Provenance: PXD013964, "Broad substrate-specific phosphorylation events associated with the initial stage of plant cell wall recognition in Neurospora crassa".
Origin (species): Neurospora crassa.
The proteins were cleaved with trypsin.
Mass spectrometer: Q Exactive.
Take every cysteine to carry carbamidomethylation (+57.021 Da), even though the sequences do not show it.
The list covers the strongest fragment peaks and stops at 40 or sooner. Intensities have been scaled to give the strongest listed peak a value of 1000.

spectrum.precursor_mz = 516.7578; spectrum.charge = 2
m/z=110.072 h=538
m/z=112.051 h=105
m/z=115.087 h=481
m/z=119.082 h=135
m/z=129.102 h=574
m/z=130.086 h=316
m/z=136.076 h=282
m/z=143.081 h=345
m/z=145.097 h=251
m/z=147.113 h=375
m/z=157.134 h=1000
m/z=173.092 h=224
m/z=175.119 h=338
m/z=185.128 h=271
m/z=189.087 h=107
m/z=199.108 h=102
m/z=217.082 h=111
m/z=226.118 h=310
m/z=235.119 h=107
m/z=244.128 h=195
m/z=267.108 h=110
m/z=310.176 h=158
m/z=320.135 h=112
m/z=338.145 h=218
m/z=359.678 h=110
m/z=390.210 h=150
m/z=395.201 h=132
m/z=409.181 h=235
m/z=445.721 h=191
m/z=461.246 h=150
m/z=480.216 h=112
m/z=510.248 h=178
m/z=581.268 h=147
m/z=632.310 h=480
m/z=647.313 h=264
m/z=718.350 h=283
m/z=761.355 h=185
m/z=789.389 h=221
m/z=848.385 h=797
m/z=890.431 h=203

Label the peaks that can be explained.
{"a_2": 157.134, "y_9": 848.385, "y_7": 632.310, "y_1": 175.119, "b_2": 185.128, "y_8": 761.355, "y_4": 390.210, "y_5": 461.246}

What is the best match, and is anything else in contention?
AISEGNAASGR
ID confidence: confident, 99%

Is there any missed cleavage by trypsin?
It has none.

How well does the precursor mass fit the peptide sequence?
A theoretical m/z of 516.7571 puts the error at +1.4 ppm.

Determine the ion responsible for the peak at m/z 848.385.
The ion observed at m/z 848.385 is y_9. It represents the last 9 residues (SEGNAASGR), charge 1+.